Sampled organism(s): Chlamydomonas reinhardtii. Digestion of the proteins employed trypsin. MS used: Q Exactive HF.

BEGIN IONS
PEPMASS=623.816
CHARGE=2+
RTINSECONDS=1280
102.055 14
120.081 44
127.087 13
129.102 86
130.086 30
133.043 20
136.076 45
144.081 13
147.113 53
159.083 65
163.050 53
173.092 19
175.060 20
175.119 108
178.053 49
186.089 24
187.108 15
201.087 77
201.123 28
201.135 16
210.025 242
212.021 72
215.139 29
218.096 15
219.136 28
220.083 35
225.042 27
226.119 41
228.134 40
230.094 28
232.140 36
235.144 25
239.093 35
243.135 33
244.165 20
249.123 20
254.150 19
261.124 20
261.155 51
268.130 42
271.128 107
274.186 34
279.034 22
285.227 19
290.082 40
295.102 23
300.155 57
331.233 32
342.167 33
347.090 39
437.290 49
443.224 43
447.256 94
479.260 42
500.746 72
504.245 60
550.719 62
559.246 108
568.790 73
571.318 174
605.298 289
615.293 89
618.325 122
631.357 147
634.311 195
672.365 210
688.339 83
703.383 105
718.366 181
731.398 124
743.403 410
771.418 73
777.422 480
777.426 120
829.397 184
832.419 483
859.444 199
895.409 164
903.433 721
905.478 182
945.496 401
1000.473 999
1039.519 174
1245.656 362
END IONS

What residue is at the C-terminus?
R, that is, arginine.

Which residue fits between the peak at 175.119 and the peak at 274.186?
The match is valine (V): gap 99.067, residue mass 99.068.

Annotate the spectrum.
175.119: y1, 274.186: y2, 571.318: y5, 672.365: y6, 743.403: y7, 903.433: y8, 500.746: y9²⁺, 300.155: int(AEV), 102.055: immonium E, 120.081: immonium F, 133.043: immonium C(cam)

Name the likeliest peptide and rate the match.
#1 VFPC[+57.0215]ATPAEVR, probability 99%

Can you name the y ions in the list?
y1, y2, y5, y6, y7, y8 and y9.

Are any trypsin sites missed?
Zero.

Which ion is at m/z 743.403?
The ion y7 accounts for m/z 743.403: the last 7 residues (ATPAEVR), charge 1+.